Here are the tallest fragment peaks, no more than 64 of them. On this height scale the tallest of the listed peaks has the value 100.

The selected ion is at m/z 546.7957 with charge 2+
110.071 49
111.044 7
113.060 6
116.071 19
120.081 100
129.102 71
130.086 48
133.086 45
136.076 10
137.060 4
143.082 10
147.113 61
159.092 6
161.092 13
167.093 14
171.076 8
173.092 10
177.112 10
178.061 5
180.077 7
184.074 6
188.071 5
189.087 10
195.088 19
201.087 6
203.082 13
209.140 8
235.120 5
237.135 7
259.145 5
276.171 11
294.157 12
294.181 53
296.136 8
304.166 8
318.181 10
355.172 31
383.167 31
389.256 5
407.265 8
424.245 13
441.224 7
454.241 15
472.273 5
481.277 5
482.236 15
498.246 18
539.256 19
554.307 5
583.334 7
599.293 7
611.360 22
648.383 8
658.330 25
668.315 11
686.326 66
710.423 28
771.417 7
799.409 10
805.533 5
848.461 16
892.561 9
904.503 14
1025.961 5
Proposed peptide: STGHVGFIFK
Chance of being right: 0.99
Elemental formula: C52H77N13O13; Theoretical neutral mass: 1091.5764 Da; Intensity explained: 76%; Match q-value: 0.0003; Protein match: Syntenin-1 (SDCBP, O00560); Species: Homo sapiens; Order not fixed by the main ion series: S1-T2
Ion assignments: 110.07 Imm-H, 120.08 Imm-F, 129.10 y(1)-H2O, 130.09 y(1)-NH3, 147.11 y(1), 161.09 a(2), 167.09 internal-GH-CO, 171.08 b(2)-H2O, 189.09 b(2), 195.09 internal-GH, 209.14 internal-HV-CO, 237.14 internal-HV, 276.17 y(2)-H2O, 294.16 internal-GHV, 294.18 y(2), 296.14 internal-TGH, 304.17 internal-VGF, 318.18 internal-GFI, 355.17 a(4), 383.17 b(4), 389.26 y(3)-H2O, 407.27 y(3), 424.25 y(7) 2+, 441.22 internal-HVGF, 454.24 a(5), 482.24 b(5), 539.26 b(6), 611.36 y(5), 658.33 a(7), 668.32 b(7)-H2O, 686.33 b(7), 710.42 y(6), 771.42 a(8), 799.41 b(8), 904.50 y(8)

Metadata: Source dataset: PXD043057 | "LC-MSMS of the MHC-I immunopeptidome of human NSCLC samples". Organism of origin: Homo sapiens. Proteogenomic study of the MHC class I immunopeptidome of primary non-small cell lung cancer tumors, using sample-specific RNA-seq databases to identify MHC I-associated peptides and classify them as mutated or unmutated tumor antigens. All runs are tumor samples from individual patients, some injected twice, with no treatment or control groups. Sample conditions: material: lung tumor tissue; clinical group: non-small cell lung carcinoma; extract: MHC class I immunoprecipitation (W6/32), eluted peptides. The peptides were not produced by a protease digestion step. Instrument used: orbitrap.